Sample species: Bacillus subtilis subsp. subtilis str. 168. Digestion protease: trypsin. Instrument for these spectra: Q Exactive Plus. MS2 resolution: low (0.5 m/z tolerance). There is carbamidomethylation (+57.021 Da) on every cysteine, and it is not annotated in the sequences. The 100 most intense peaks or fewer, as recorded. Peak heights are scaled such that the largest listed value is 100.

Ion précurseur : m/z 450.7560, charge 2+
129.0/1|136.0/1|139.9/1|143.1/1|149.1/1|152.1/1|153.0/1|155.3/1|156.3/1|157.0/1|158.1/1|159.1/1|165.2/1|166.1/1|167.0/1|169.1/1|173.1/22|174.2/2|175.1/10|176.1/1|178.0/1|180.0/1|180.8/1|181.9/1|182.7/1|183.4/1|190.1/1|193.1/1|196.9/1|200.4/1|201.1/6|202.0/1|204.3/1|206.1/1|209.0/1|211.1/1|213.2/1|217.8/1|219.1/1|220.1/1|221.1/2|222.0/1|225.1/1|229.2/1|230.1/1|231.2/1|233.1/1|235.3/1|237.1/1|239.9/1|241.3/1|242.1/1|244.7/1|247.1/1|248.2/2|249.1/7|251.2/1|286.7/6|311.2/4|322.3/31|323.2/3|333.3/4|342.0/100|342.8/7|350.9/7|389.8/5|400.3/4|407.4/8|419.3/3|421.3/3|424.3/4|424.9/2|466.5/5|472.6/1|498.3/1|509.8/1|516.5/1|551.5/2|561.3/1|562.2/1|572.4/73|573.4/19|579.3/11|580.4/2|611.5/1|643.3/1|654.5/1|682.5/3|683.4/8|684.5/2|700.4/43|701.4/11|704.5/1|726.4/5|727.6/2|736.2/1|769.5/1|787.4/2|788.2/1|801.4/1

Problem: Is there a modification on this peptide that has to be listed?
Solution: Negative.

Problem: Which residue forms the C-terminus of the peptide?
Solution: Arginine (R).

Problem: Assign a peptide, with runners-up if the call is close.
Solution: SLQHLFR
Conf.: almost certain
Also possible: none

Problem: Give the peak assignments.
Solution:
175.1: y1
322.3: y2
572.4: y4
286.7: y4^2+
700.4: y5
350.9: y5^2+
407.4: y6^2+
201.1: b2
579.3: b5
726.4: b6
683.4: y5-NH3
311.2: b3-H2O
173.1: a2
573.4: y4 isotope
580.4: b5 isotope
684.5: y5-NH3 isotope
701.4: y5 isotope

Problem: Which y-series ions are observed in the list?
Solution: y1, y2, y4, y5 and y6.

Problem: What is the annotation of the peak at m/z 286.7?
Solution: The ion at m/z 286.7 is y4^2+, corresponding to the last 4 residues (HLFR), charge 2+.

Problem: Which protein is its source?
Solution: Ribonuclease P protein component (rnpA, P25814), residues 99 to 105.

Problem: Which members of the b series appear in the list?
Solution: b2, b5 and b6.